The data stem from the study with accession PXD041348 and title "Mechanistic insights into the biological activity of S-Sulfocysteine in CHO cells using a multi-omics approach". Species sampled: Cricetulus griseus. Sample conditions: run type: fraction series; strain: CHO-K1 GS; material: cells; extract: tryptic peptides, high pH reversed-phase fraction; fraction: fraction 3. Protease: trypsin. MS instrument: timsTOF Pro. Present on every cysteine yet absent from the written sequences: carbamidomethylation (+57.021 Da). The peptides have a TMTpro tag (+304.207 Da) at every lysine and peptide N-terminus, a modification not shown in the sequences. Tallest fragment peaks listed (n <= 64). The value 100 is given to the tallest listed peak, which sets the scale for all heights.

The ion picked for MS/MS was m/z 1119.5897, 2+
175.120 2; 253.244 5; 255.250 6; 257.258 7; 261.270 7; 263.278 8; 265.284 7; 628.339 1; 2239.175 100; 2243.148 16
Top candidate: VNPTVFFDISADGEPLGR (confidence 0.60)
Observed mass: 2237.165 Da
Matched peaks:
m/z 175.120: y1
m/z 628.339: y6